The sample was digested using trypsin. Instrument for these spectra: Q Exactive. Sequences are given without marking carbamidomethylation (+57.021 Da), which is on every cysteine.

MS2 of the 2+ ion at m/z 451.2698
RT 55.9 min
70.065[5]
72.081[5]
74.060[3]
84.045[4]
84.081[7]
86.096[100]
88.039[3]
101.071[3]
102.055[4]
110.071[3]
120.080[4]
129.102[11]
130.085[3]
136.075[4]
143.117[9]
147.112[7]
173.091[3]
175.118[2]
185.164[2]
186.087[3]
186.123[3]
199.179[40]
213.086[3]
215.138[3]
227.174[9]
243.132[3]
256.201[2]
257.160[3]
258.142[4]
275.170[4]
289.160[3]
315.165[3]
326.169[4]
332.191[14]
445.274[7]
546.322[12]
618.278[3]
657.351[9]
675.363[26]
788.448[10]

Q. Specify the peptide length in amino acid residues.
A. Length: 8 residues.

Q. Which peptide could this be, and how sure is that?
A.
  LLETLGQK	99%

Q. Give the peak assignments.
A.
* 74.060 = immonium T
* 84.045 = immonium E-18
* 84.081 = immonium K-17
* 86.096 = immonium L/I
* 101.071 = immonium Q
* 102.055 = immonium E
* 129.102 = y1-18
* 130.085 = y1-17
* 147.112 = y1
* 186.087 = GQ internal
* 199.179 = a2
* 215.138 = TL internal
* 227.174 = b2
* 243.132 = LE internal
* 257.160 = y2-18
* 258.142 = y2-17
* 275.170 = y2
* 315.165 = y3-17
* 332.191 = y3
* 445.274 = y4
* 546.322 = y5
* 657.351 = y6-18
* 675.363 = y6
* 788.448 = y7

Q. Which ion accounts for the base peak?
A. The peak at m/z 86.096 is immonium L/I: the immonium ion of leucine or isoleucine.

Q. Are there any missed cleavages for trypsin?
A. The peptide contains none.

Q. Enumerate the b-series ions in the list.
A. b2.

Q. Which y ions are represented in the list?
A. y1, y2, y3, y4, y5, y6 and y7.